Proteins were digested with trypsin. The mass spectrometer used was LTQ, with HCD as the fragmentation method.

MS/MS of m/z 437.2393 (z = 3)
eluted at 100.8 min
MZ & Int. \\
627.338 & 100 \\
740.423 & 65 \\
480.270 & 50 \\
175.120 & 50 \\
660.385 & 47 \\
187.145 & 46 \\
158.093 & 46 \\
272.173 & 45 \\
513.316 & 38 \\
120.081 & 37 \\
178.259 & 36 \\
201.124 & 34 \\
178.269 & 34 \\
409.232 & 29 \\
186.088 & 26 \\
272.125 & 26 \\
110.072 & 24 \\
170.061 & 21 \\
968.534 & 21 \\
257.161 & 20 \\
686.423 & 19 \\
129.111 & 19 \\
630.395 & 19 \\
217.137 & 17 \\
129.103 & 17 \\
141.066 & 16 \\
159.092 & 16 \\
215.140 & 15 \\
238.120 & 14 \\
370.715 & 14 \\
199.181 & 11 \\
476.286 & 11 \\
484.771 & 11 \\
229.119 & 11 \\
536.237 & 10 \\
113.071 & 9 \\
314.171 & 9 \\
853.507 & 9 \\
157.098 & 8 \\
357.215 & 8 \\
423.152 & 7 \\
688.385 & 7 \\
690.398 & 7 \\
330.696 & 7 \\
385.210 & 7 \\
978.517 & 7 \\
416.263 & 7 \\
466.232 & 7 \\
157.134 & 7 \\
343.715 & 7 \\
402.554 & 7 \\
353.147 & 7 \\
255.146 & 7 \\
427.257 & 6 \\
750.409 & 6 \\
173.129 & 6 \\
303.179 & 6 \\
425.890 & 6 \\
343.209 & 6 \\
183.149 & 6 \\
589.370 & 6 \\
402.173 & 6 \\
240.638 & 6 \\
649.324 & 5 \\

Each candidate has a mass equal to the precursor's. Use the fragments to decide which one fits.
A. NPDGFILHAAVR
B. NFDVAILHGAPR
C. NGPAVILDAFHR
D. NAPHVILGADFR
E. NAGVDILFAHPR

E.

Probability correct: 99%
Annotation: [(110.072, "imm. H"), (120.081, "imm. F"), (129.103, "int GV-28"), (157.098, "int GV"), (158.093, "a2"), (175.120, "y1"), (186.088, "b2"), (201.124, "int DI-28"), (229.119, "int DI"), (240.638, "y4(2+)"), (255.146, "y2-17"), (272.125, "int GVD"), (272.173, "y2"), (314.171, "y5(2+)"), (370.715, "y6(2+)"), (385.210, "int GVDI"), (409.232, "y3"), (427.257, "y7(2+)"), (480.270, "y4"), (484.771, "y8(2+)"), (627.338, "y5"), (740.423, "y6"), (853.507, "y7"), (968.534, "y8")]